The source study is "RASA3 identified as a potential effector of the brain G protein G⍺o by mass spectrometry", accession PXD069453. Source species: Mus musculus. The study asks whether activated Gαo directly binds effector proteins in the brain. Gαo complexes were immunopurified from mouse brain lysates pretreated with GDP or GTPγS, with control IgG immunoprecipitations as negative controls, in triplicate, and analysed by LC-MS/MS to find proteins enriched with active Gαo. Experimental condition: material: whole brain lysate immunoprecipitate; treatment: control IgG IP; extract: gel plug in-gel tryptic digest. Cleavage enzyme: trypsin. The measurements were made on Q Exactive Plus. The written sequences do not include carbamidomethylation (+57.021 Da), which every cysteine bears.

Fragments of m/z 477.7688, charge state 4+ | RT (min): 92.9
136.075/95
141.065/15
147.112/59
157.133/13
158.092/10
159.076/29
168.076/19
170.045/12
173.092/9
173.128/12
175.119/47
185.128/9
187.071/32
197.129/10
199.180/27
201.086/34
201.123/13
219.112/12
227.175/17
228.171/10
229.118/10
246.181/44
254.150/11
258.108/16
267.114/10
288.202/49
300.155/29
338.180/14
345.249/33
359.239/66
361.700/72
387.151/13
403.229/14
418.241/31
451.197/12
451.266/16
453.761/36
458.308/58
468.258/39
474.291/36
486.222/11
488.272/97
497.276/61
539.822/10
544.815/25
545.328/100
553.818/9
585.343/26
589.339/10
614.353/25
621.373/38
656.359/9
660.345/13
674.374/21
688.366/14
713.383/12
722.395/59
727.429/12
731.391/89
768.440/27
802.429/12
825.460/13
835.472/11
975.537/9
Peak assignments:
- y1 +K, 147.112
- y2 +V, 246.181
- y3 +V, 345.249
- y3^2+, 173.128
- y4 +E, 474.291
- y5 +A, 545.328
- y6 +Q[+0.9840], 674.374
- y7 +G, 731.391
- y8 +A, 802.429
- b7, 722.395
- b7^2+, 361.700
- b8 +I, 835.472
- b8^2+, 418.241
- b9^2+ +A, 453.761
- b10^2+ +S, 497.276
- b11^2+ +L, 553.818
- b12^2+ +A, 589.339
- y2-18, 228.171
- y6-18, 656.359
- y7-18, 713.383
- b10-18, 975.537
- b10-18^2+, 488.272
- b11-18^2+, 544.815
- int(AS-18), 141.065
- int(AL-28), 157.133
- int(AS), 159.076
- int(TA), 173.092
- int(AL), 185.128
- int(GQ[+0.9840]), 187.071
- int(Q[+0.9840]A), 201.086
- int(SL), 201.123
- int(EV), 229.118
- int(AGQ[+0.9840]), 258.108
- int(AEV), 300.155
- int(GQ[+0.9840]AE), 387.151
Best candidate: KGNTALHIASLAGQ[+0.9840]AEVVK (0.99)
Chemical formula: C83H142N24O27
Monoisotopic mass: 1907.0476 Da
Share of listed intensity explained: 60%